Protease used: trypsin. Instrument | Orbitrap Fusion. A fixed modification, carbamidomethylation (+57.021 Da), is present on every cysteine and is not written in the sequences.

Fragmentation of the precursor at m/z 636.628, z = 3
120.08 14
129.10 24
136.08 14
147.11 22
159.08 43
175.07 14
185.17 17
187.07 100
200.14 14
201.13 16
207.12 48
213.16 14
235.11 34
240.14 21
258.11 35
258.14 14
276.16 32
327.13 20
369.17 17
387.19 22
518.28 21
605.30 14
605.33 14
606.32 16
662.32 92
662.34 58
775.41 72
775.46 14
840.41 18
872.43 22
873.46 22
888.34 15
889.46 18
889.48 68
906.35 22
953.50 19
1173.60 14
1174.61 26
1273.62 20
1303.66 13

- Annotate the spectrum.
  y1 +K 147.11
y2 +E 276.16
y4 +LE 518.28
y5 +S 605.33
y6 +G 662.34
y7 +L 775.41
y8 +N 889.46
y11 +GNL 1173.60
b2 +DA 187.07
b3 +A 258.11
b10 906.35
y2-18 258.14
y3-18 387.19
y8-17 872.43
b4-18 327.13
b10-18 888.34
a2 159.08
internal SS 175.07
internal SL 201.13

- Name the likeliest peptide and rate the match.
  {"DAASSSSEGNLNLGSLEEK": "very high"}